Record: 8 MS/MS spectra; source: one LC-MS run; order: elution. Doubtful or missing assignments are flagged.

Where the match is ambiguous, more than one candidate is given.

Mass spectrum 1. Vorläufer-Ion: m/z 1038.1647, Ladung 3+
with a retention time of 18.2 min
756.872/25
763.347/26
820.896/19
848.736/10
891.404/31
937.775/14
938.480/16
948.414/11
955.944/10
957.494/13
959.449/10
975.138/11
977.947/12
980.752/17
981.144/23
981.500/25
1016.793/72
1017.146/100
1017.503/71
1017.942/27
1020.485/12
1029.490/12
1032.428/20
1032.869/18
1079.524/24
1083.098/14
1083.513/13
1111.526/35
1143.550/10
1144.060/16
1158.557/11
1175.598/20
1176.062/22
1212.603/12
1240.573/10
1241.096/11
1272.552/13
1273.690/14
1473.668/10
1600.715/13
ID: unknown

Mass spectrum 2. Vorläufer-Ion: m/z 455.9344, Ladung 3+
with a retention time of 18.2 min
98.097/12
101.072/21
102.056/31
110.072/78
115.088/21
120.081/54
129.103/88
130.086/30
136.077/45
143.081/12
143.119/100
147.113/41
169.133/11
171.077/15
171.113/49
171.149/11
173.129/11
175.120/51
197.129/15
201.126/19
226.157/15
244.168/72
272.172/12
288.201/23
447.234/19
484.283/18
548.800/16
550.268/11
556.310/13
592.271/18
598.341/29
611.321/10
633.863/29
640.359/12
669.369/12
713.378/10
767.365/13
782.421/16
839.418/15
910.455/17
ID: VAVEAK(me)NPADLPK
Estimated confidence: fair, 80%
Could also be: n/a
Ions assigned: imm. E = 102.056; y1-H2O = 129.103; y1-NH3 = 130.086; a2 = 143.119; y1 = 147.113; b2 = 171.113; y2-H2O = 226.157; y2 = 244.168; y9(2+) = 484.283; y10(2+) = 548.800; y11(2+) = 598.341; y12(2+) = 633.863; y6 = 640.359

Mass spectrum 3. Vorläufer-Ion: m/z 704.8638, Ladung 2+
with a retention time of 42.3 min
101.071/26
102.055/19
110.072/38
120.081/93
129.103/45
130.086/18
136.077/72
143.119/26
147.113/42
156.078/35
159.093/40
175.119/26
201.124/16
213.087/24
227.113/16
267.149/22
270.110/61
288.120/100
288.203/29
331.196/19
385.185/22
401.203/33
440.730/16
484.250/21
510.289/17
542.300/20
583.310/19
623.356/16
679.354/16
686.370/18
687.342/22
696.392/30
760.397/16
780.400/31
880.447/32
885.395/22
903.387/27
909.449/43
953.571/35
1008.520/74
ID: (fo)-TTGIVETHFTFK
Estimated confidence: good, 90%
Could also be: n/a
Precursor mass error: +6.8 ppm | Backbone bonds with an ion: 7 of 11
Ions assigned: a1 = 102.055; imm. H = 110.072; imm. F = 120.081; y1-H2O = 129.103; y1-NH3 = 130.086; y1 = 147.113; b2-H2O = 213.087; b3-H2O = 270.110; b3 = 288.120; b4 = 401.203; y4 = 542.300; y5 = 679.354; y6 = 780.400; y7 = 909.449; y8 = 1008.520

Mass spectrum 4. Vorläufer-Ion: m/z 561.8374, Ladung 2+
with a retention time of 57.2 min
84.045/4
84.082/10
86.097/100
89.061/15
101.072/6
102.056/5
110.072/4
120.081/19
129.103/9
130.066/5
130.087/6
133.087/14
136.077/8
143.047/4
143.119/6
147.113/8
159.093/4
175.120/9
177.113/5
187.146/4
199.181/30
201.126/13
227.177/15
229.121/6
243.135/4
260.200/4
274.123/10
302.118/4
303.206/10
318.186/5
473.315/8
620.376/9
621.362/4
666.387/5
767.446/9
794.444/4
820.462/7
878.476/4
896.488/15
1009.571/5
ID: ILEFFGLK(fo)K
Estimated confidence: good, 90%
Could also be: n/a
Precursor mass error: +10.5 ppm | Backbone bonds with an ion: 7 of 8
Ions assigned: imm. E-H2O = 84.045; imm. K-NH3 = 84.082; imm. L/I = 86.097; imm. E = 102.056; imm. F = 120.081; y1-H2O = 129.103; y1-NH3 = 130.087; y1 = 147.113; a2 = 199.181; b2 = 227.177; internal-LE = 243.135; y2 = 303.206; y4 = 473.315; y5 = 620.376; y6 = 767.446; b7 = 820.462; y7-H2O = 878.476; y7 = 896.488; y8 = 1009.571

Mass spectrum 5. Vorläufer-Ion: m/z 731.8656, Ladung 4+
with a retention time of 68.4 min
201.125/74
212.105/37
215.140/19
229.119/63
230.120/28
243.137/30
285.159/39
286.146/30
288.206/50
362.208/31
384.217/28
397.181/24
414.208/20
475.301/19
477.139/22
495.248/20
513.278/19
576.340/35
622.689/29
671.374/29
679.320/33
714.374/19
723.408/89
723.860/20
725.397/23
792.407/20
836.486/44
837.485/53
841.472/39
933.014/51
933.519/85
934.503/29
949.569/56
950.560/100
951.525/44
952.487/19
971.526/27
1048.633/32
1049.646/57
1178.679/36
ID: unknown

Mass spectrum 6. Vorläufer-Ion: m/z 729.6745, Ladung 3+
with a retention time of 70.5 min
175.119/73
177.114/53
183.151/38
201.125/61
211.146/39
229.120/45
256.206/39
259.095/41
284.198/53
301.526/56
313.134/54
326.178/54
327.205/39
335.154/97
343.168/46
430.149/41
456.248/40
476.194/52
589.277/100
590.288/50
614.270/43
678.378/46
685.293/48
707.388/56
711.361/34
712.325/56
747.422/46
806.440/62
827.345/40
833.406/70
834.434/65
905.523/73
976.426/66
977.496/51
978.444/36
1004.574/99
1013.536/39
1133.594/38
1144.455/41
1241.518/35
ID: (fo)-FHYLPFLPSTEDVYDC(cam)R
Estimated confidence: good, 90%
Could also be: n/a
Precursor mass error: +10.9 ppm | Backbone bonds with an ion: 10 of 16
Ions assigned: y1 = 175.119; b2 = 313.134; y2 = 335.154; b3 = 476.194; b4 = 589.277; y5 = 712.325; y6 = 827.345; b6 = 833.406; y9 = 1144.455; y10 = 1241.518

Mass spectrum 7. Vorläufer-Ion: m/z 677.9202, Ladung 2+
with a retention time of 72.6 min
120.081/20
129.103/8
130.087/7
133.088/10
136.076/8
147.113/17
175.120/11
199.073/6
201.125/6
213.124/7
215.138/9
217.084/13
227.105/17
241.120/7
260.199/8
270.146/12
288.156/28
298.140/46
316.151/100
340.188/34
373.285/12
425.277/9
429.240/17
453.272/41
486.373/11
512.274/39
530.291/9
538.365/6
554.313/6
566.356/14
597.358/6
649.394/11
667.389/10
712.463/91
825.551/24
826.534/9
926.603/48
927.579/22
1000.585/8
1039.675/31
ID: (fo)-STVLTIPEIIIK
Estimated confidence: good, 85%
Could also be: n/a
Precursor mass error: +10.3 ppm | Backbone bonds with an ion: 9 of 11
Ions assigned: y1-H2O = 129.103; y1-NH3 = 130.087; y1 = 147.113; b2-H2O = 199.073; internal-TV = 201.125; b2 = 217.084; internal-PE = 227.105; y2 = 260.199; a3 = 288.156; b3-H2O = 298.140; b3 = 316.151; internal-IPE = 340.188; y3 = 373.285; internal-LTIP = 425.277; b4 = 429.240; internal-IPEI = 453.272; y4 = 486.373; b5-H2O = 512.274; b5 = 530.291; internal-PEIII = 566.356; y6 = 712.463; y7 = 825.551; y8 = 926.603; y9 = 1039.675

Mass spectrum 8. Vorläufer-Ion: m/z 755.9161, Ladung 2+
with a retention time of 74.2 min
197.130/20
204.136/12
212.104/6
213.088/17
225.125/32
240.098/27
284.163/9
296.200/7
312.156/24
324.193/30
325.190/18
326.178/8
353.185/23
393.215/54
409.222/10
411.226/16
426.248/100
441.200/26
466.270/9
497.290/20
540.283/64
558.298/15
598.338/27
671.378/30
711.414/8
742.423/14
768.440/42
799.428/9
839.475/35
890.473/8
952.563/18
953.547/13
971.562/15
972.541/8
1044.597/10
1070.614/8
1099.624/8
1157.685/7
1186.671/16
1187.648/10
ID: (fo)-SPVEVAQDVLAAVGK
Estimated confidence: speculative, 35%
Could also be: n/a
Ions assigned: y2 = 204.136; b2 = 213.088; a3 = 284.163; b3 = 312.156; b4 = 441.200; y10-H2O = 953.547; y10 = 971.562; y11 = 1070.614

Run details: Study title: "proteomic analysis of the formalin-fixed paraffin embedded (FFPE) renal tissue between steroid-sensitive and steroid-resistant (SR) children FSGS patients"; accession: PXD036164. Organism: Homo sapiens. FFPE sections deparaffinized (xylene, ethanol series), lysed/reduced/alkylated at 99°C, trypsin digested, C18 desalted; EASY-nLC 1200 C18 75 min gradient on Q Exactive HF-X, DDA, HCD. Sample conditions: material: kidney biopsy, formalin-fixed paraffin-embedded; clinical group: focal segmental glomerulosclerosis (children). The proteins underwent trypsin digestion. Fragmented using HCD.